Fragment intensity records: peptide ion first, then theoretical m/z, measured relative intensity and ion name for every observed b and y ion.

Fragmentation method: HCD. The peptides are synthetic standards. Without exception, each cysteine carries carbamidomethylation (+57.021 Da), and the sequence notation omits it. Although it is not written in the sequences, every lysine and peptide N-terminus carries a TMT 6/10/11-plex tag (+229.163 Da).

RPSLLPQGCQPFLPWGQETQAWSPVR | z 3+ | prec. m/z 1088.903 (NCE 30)
<peaks>
175.12  50 (y1)
371.24  80 (y3)
386.27  80 (b1)
398.77  30 (b5(2+))
447.29  10 (b6(2+))
458.27  130 (y4)
511.32  30 (b7(2+))
539.83  20 (b8(2+))
619.85  90 (b9(2+))
644.35  70 (y5)
683.44  20 (b4)
683.88  640 (b10(2+))
715.39  80 (y6)
722.85  10 (y12(2+))
732.40  110 (b11(2+))
771.38  400 (y13(2+))
796.52  210 (b5)
805.94  930 (b12(2+))
827.92  90 (y14(2+))
843.45  60 (y7)
862.48  1000 (b13(2+))
911.01  30 (b14(2+))
944.49  100 (y8)
949.98  60 (y16(2+))
1004.05  60 (b15(2+))
1021.64  40 (b7)
1032.56  40 (b16(2+))
1073.54  90 (y9)
1078.66  20 (b8)
1096.59  40 (b17(2+))
1161.11  30 (b18(2+))
1201.60  70 (y10)
1211.63  30 (b19(2+))
1235.09  60 (y21(2+))
1238.69  60 (b9)
1258.62  270 (y11)
1275.66  30 (b20(2+))
1311.18  30 (b21(2+))
1366.75  170 (b10)
1404.22  10 (b22(2+))
1444.70  80 (y12)
1447.73  20 (b23(2+))
1541.75  760 (y13)
1610.87  30 (b12)
1654.83  50 (y14)
1723.95  110 (b13)
1801.90  20 (y15)
1898.95  50 (y16)
</peaks>

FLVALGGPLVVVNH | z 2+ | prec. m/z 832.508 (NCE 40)
<peaks>
156.08  1000 (y1)
270.12  530 (y2)
369.19  140 (y3)
377.24  520 (b1)
468.26  60 (y4)
490.32  570 (b2)
589.39  570 (b3)
660.43  730 (b4)
773.51  260 (b5)
830.53  210 (b6)
887.56  890 (b7)
984.61  20 (b8)
1097.69  160 (b9)
1196.76  50 (b10)
1295.83  10 (b11)
</peaks>

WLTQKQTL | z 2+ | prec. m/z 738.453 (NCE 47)
<peaks>
132.10  20 (y1)
416.25  1000 (b1)
529.33  430 (b2)
558.35  30 (b5(2+))
630.38  240 (b3)
718.47  120 (y4)
758.44  150 (b4)
846.52  40 (y5)
947.57  70 (y6)
1060.66  40 (y7)
</peaks>

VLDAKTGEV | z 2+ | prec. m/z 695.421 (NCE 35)
<peaks>
329.24  660 (b1)
442.32  270 (b2)
493.33  220 (b5(2+))
543.85  240 (b6(2+))
557.35  1000 (b3)
572.36  180 (b7(2+))
628.39  120 (b4)
636.88  630 (b8(2+))
762.46  120 (y5)
833.49  760 (y6)
948.52  260 (y7)
1061.60  500 (y8)
</peaks>

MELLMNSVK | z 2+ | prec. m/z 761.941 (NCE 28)
<peaks>
376.28  1000 (y1)
490.25  500 (b2)
603.34  500 (b3)
716.42  1000 (b4)
807.46  500 (y5)
</peaks>

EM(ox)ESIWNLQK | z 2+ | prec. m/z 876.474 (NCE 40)
<peaks>
359.21  850 (b1)
376.28  1000 (y1)
459.27  80 (y5(2+))
504.33  680 (y2)
506.25  60 (b2)
617.42  400 (y3)
635.29  110 (b3)
722.32  190 (b4)
731.46  410 (y4)
835.41  90 (b5)
917.54  320 (y5)
1030.62  90 (y6)
1117.66  80 (y7)
1246.70  30 (y8)
</peaks>

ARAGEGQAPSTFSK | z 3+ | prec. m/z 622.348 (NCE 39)
<peaks>
229.16  40 (b2(2+))
293.19  20 (b4(2+))
301.21  30 (b1)
305.69  20 (y3(2+))
357.71  150 (b5(2+))
376.28  320 (y1)
386.22  140 (b6(2+))
448.26  180 (y6(2+))
450.25  1000 (b7(2+))
457.31  30 (b2)
463.31  760 (y2)
483.78  20 (y7(2+))
485.77  500 (b8(2+))
534.29  120 (b9(2+))
577.81  150 (b10(2+))
610.38  430 (y3)
628.33  90 (b11(2+))
701.87  20 (b12(2+))
711.42  260 (y4)
714.41  60 (b5)
745.38  20 (b13(2+))
771.43  70 (b6)
798.46  300 (y5)
895.51  310 (y6)
899.49  140 (b7)
966.55  30 (y7)
970.53  150 (b8)
1151.63  10 (y9)
1154.61  10 (b10)
</peaks>

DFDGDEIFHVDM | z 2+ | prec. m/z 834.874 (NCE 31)
<peaks>
345.20  90 (b1)
501.21  300 (y4)
607.29  230 (b3)
648.28  100 (y5)
653.30  1000 (b9(2+))
702.84  240 (b10(2+))
760.35  460 (b11(2+))
779.34  230 (b5)
908.38  450 (b6)
1021.47  540 (b7)
1062.46  40 (y9)
1168.54  770 (b8)
</peaks>

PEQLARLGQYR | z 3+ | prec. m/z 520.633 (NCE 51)
<peaks>
175.12  910 (y1)
327.22  70 (b1)
338.18  170 (y2)
396.73  20 (y6(2+))
456.27  1000 (b2)
462.78  80 (b6(2+))
466.24  60 (y3)
488.79  20 (y8(2+))
523.26  370 (y4)
547.83  30 (b8(2+))
552.82  40 (y9(2+))
584.32  740 (b3)
617.34  20 (y10(2+))
636.35  300 (y5)
697.41  170 (b4)
768.45  120 (b5)
</peaks>

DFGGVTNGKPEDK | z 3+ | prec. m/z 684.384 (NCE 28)
<peaks>
345.20  140 (b1)
376.28  400 (y1)
491.30  50 (y2)
492.27  40 (b2)
537.83  40 (y5(2+))
549.29  20 (b3)
566.34  70 (y6(2+))
606.31  30 (b4)
620.35  20 (y3)
623.36  60 (y7(2+))
667.88  1000 (b9(2+))
673.89  110 (y8(2+))
705.38  50 (b5)
716.40  20 (b10(2+))
717.40  500 (y4)
751.93  30 (y10(2+))
780.44  90 (y11(2+))
780.92  120 (b11(2+))
806.42  20 (b6)
838.44  400 (b12(2+))
853.98  120 (y12(2+))
920.47  20 (b7)
</peaks>